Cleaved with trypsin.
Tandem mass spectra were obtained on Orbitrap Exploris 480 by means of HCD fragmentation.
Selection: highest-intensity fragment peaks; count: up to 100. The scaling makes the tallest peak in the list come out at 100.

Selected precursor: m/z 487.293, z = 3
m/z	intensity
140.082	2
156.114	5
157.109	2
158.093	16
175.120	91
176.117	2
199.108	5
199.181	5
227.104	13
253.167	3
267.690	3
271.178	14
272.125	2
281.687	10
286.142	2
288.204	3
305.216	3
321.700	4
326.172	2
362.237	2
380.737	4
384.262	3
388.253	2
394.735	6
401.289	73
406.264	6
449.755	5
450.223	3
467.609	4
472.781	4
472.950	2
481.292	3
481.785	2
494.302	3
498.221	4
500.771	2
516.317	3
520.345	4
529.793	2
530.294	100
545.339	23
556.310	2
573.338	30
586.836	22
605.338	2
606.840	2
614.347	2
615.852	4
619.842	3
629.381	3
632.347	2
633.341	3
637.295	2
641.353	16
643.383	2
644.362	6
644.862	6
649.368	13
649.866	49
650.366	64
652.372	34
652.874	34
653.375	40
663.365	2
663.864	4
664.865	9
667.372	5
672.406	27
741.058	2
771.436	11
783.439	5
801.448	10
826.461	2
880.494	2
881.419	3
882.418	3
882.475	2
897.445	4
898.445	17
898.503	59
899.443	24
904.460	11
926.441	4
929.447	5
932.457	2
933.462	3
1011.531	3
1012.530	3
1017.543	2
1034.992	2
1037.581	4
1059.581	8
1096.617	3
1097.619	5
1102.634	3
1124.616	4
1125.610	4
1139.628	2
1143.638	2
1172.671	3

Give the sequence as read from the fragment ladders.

Since the precursor at m/z 487.293 has charge 3+, its neutral mass is 1458.857 Da.

Series: y; read from: C-terminus; start: water plus a proton (19.018):
y1 175.120: +156.102 = R
y2 288.204: +113.084 = L/I
y3 401.289: +113.085 = L/I
y4 516.317: +115.028 = D
y5 573.338: +57.021 = G
y6 672.406: +99.068 = V
y7 801.448: +129.042 = E
y8 898.503: +97.055 = P
Delta (MH+ - last y): 561.36 = a gap consistent with R + T, after taking off the terminal +304.21

Reading from the N-terminal end, the b series starts at a proton (1.007):
b1 406.264: +405.257 = T with the terminal +304.21
b? 1059.581: +653.317 = an open gap
b? 1172.671: +113.090 = L/I
MH+ less water exceeds the last b ion by 269.18, corresponding to a gap consistent with L/I + R

Joining the ladders at b 406.264 and y 898.503: 156.10 = R

For the matched peptide, (tmtpro)-TRPEVGDLLR, the calculated mass is 1458.848 Da. These steps cannot tell L from I.

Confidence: 0.99
Labelled peaks: 175.12 -> y1 | 288.20 -> y2 | 401.29 -> y3 | 516.32 -> y4 | 573.34 -> y5 | 672.41 -> y6 | 801.45 -> y7 | 898.50 -> y8 | 449.76 -> y8(2+) | 406.26 -> b1 | 281.69 -> b2(2+) | 394.74 -> b4(2+) | 472.78 -> b6(2+) | 1059.58 -> b7 | 530.29 -> b7(2+) | 1172.67 -> b8 | 586.84 -> b8(2+) | 643.38 -> b9(2+) | 157.11 -> y1-H2O | 158.09 -> y1-NH3 | 271.18 -> y2-NH3 | 384.26 -> y3-NH3 | 556.31 -> y5-NH3 | 783.44 -> y7-H2O | 880.49 -> y8-H2O | 1037.58 -> y9-NH3 | 545.34 -> b2-NH3 | 321.70 -> b3-NH3(2+) | 771.44 -> b4-NH3 | 481.29 -> precursor-H2O(3+) | 199.11 -> int. PE-CO | 227.10 -> int. PE | 272.13 -> int. VGD | 286.14 -> int. EVG | 326.17 -> int. PEV | 498.22 -> int. PEVGD | 305.22 -> whole tag